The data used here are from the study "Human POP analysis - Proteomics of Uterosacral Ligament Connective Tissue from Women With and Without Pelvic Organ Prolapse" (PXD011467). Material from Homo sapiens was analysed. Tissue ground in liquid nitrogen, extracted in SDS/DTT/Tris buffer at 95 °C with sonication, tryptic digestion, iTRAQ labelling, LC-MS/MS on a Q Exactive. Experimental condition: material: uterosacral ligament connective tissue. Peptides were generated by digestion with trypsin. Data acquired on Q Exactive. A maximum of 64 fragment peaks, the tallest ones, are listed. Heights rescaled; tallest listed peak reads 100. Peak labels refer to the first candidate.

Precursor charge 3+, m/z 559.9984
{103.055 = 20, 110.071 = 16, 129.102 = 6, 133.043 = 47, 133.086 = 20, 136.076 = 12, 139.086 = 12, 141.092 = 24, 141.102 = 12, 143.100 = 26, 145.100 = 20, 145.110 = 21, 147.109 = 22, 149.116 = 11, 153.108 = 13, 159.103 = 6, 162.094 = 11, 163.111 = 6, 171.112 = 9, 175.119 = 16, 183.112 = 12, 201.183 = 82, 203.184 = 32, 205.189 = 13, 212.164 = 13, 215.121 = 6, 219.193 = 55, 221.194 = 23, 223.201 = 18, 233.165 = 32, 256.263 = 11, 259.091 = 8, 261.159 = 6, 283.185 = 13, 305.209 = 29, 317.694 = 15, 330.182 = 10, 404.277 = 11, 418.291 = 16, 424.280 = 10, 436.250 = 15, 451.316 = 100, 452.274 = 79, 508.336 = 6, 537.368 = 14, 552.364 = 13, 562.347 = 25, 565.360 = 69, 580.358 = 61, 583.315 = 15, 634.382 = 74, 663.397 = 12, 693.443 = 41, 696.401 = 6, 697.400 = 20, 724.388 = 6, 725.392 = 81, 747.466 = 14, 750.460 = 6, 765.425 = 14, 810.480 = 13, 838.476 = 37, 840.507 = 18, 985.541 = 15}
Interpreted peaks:
- y1 +K[iTRAQ8plex], 451.316
- y2 +E, 580.358
- y3 +L, 693.443
- y4 +F, 840.507
- b1 +[iTRAQ8plex]-F, 452.274
- b2 +L, 565.360
- b3 +C[Carbamidomethyl], 725.392
- b4 +I, 838.476
- b5 +F, 985.541
- y2-H2O, 562.347
- a1, 424.280
- a2, 537.368
- a3, 697.400
- a4, 810.480
- immonium C(cam), 133.043
- whole tag, 305.209
Likeliest peptide: [iTRAQ8plex]-FLC[Carbamidomethyl]IFLEK[iTRAQ8plex]
Probability correct: 99%
PTMs: an iTRAQ 8-plex tag on the N-terminus, carbamidomethylation on C3 and an iTRAQ 8-plex tag on K8
Formula: C66[13C]14H128N16[15N]2O18S
Mass error: -3.1 ppm
Intensity explained: 44%
Backbone bonds with an ion: 7 of 7
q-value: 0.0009
Protein: DNA-dependent protein kinase catalytic subunit (PRKDC, P78527)
Position in protein: 88-95
Neutral mass: 1676.973 Da
Residues whose order the peaks leave open: none